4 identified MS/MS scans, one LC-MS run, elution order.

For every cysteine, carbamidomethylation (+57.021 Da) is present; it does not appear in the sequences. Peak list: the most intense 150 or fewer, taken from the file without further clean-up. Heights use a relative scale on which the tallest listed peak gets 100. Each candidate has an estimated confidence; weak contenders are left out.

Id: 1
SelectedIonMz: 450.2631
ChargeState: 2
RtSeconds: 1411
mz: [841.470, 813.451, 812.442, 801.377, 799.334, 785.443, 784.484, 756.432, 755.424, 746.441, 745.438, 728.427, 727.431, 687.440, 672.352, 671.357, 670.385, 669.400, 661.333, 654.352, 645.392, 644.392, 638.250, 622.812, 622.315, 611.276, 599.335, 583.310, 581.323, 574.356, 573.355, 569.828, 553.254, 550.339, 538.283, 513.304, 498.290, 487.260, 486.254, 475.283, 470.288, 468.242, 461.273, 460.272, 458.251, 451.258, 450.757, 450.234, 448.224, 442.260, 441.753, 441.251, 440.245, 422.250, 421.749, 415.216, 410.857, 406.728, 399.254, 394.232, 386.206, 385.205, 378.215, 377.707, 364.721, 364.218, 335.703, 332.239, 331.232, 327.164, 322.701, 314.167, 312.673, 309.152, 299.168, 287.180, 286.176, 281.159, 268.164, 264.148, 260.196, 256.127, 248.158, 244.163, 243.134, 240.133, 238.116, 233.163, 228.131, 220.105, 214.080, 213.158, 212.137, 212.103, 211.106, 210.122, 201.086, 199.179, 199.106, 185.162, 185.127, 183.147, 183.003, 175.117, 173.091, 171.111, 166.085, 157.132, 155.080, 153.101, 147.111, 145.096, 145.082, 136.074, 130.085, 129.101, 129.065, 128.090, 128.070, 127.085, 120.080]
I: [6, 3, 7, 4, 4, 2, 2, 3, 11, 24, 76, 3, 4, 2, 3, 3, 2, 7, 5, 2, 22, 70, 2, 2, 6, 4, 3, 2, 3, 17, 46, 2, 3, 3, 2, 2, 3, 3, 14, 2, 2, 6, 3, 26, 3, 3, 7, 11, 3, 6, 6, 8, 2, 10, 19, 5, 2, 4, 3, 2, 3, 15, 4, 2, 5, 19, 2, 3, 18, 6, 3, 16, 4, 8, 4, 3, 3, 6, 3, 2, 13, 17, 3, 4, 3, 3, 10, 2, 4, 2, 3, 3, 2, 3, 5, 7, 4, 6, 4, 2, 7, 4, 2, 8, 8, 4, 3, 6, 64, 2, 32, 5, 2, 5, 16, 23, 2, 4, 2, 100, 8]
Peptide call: GPTAIEAIK [secure, 99%]
Ions assigned: 127.09 a2, 745.44 y7, 644.39 y6, 155.08 b2, 573.36 y5, 147.11 y1, 460.27 y4, 746.44 y7 M+1, 129.10 y1-H2O, 645.39 y6 M+1, 364.22 y7-H2O^2, 421.75 y8^2, 331.23 y3, 574.36 y5 M+1, 256.13 b3, 314.17 internal AIE, 130.09 y1-NH3, 385.21 internal AIEA, 260.20 y2, 238.12 b3-H2O, 422.25 y8^2 M+1, 441.25 precursor-H2O^2, 309.15 b4-H2O, 173.09 internal TA, 185.13 internal AI, 442.26 y4-H2O, 441.75 precursor-H2O^2 M+1, 622.32 b7-H2O, 327.16 b4, 157.13 internal AI-CO, 145.10 internal TA-CO, 415.22 internal TAIE, 364.72 y7-H2O^2 M+1, 727.43 y7-H2O, 228.13 a3, 299.17 a4, 171.11 internal PT-CO, 199.11 internal PT, 201.09 internal EA, 128.09 a2 M+1, 286.18 internal TAI, 243.13 internal IE, 386.21 internal AIEA M+1, 322.70 y6^2, 461.27 y4 M+1, 268.16 internal TAI-H2O, 332.24 y3 M+1, 440.25 b5

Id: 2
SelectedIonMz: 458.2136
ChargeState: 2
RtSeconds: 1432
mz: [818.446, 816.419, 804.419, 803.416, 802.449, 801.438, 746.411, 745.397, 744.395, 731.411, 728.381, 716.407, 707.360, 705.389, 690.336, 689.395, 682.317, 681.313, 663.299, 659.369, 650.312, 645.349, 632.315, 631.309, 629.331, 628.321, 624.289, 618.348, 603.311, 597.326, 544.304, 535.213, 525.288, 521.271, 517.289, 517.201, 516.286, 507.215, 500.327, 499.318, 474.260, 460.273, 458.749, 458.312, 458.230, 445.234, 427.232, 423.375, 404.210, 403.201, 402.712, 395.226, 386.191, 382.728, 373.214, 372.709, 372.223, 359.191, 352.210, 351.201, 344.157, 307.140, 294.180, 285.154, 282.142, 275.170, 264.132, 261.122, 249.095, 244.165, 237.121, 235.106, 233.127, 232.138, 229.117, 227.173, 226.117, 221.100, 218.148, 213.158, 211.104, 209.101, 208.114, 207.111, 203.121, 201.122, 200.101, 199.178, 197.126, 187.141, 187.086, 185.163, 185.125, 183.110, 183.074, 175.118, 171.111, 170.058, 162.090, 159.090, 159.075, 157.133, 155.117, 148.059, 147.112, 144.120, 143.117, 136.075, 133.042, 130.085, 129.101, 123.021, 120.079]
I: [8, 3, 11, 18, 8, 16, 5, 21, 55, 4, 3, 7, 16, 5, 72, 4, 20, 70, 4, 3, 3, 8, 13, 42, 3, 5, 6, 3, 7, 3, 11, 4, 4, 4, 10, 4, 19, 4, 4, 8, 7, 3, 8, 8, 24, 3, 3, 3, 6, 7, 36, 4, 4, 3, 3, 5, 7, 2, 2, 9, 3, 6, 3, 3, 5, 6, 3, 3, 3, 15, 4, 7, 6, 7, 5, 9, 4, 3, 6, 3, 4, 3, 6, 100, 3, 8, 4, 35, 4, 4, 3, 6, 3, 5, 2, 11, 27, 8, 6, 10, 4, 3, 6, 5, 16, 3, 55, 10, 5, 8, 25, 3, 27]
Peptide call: SFGGTDGFK [probable, 95%]
Ions assigned: 207.11 a2, 681.31 y7, 120.08 F immonium, 129.10 y1-H2O, 682.32 y7 M+1, 147.11 y1, 351.20 y3, 130.09 y1-NH3, 235.11 b2, 208.11 a2 M+1, 624.29 y6, 663.30 y7-H2O, 264.13 a3, 294.18 y2
Likely also present: LGVQIEGAK (2+, m/z 457.77): 171.11 b2, 218.15 y2, 275.17 y3, 404.21 y4, 645.35 y6, 801.44 y8

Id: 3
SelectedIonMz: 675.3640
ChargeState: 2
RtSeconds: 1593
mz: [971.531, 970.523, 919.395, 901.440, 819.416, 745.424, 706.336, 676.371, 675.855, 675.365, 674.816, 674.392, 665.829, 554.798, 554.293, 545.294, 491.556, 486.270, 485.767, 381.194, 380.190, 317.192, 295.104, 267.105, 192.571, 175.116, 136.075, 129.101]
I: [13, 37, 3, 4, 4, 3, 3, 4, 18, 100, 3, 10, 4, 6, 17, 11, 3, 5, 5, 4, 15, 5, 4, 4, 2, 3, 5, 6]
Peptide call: IEHPQSLIDAAR [secure, 99%]
Ions assigned: 970.52 y9, 554.29 y10^2, 380.19 b3, 971.53 y9 M+1, 545.29 y5, 554.80 y10^2 M+1, 486.27 y9^2 M+1, 485.77 y9^2, 317.19 y3, 267.11 internal EH, 381.19 b3 M+1, 175.12 y1, 745.42 y7

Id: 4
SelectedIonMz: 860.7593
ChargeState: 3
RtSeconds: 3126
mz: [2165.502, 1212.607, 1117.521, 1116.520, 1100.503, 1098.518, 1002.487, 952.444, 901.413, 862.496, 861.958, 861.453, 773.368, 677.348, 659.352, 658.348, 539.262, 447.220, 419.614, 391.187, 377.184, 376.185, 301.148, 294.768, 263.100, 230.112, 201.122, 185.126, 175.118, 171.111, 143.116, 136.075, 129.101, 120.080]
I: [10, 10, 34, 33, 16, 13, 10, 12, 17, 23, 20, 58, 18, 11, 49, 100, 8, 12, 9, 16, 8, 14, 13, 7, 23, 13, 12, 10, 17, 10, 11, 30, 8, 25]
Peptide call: FDIALDNYVTQAINTQDPGISER [probable, 90%]
Ions assigned: 658.35 y6, 659.35 y6 M+1, 1117.52 y10 M+1, 1116.52 y10, 136.08 Y immonium, 120.08 F immonium, 263.10 b2, 773.37 y7, 175.12 y1, 391.19 y3, 376.19 b3, 1098.52 y10-H2O, 230.11 internal TQ, 301.15 internal TQA, 447.22 b4, 952.44 b8, 201.12 internal VT, 143.12 internal GI-CO, 171.11 internal GI, 185.13 internal IA, 1002.49 y9

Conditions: Enzymatic digestion was performed using trypsin. For these measurements the instrument was Orbitrap Exploris 480 and fragmentation was done by HCD.